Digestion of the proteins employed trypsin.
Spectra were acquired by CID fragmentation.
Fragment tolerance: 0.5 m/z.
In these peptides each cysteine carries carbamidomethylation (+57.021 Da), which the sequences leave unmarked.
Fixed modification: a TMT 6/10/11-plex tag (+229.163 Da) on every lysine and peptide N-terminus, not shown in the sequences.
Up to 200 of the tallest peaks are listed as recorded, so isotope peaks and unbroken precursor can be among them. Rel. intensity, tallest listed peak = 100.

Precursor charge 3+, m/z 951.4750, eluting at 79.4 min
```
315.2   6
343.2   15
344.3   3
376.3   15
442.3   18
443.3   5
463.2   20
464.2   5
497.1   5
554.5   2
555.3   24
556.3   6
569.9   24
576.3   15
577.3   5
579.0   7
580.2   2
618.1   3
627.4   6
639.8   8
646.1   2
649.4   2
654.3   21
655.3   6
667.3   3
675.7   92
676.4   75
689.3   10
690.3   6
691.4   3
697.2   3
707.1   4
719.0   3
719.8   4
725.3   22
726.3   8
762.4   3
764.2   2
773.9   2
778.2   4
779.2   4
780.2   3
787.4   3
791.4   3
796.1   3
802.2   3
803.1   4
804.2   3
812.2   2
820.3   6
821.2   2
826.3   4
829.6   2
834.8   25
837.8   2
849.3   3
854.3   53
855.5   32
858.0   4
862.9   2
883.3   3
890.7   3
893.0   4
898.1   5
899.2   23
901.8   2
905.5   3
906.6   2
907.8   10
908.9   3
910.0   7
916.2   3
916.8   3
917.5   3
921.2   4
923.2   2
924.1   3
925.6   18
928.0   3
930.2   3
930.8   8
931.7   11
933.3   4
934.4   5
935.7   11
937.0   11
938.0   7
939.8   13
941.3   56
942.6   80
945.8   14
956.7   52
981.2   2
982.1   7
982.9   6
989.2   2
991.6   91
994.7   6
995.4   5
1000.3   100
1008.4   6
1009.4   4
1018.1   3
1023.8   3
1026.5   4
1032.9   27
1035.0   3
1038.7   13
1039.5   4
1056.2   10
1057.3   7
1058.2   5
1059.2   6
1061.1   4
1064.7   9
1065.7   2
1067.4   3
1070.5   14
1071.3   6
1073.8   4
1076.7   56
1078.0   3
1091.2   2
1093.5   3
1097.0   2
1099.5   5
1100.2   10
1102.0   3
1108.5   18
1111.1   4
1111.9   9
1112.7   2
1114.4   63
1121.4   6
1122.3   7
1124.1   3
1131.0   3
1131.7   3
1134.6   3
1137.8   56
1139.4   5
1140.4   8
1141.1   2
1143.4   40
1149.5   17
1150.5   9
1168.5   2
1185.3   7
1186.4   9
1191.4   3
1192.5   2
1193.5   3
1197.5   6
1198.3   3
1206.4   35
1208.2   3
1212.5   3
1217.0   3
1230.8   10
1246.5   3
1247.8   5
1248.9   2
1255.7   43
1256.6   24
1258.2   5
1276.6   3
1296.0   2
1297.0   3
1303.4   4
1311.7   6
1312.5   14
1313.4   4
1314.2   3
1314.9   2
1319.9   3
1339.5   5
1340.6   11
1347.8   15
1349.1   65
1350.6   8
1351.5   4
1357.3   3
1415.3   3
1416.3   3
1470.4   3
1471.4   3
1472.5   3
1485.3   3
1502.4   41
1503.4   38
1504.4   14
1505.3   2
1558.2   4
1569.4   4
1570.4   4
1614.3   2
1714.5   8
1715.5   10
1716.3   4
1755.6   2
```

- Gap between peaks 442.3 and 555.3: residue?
  Taking the difference yields 113.0, in agreement with leucine or isoleucine (L/I), residue mass 113.1.

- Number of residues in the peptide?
  The peptide has 22 residues.

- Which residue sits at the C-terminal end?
  R, arginine.

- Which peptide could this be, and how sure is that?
  #1 IVIVAEQRPDSTEEDSFQWMSR [99%]

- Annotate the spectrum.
  y16(2+) or b16(2+) (1000.3) | b10(2+) (675.7) | b18(2+) (1137.8) | y7 (941.3) | y6 or b6 (854.3) | b15(2+) (956.7) | y21(2+) (1255.7) | y12 (1502.4) | y12 M+1 (1503.4) | y20(2+) (1206.4) | b13(2+) (834.8) | b3 (555.3) | b8(2+) (569.9) | b14(2+) (899.2) | b5 (725.3) | b4 (654.3) | b2 (442.3) | y19(2+) (1149.5) | b1 (343.2) | y15(2+) (935.7) | b19(2+) (1230.8) | y8 (1056.2) | y18(2+) (1100.2) | y14 M+1 (1715.5) | y19-H2O(2+) (1140.4) | y14 (1714.5) | b10 (1350.6) | b5 M+1 (726.3) | y9 (1185.3) | y8 M+1 (1057.3) | b3 M+1 (556.3) | b4 M+1 (655.3) | b2 M+1 (443.3) | b10 M+1 (1351.5) | y5 (707.1) | y7-H2O (923.2)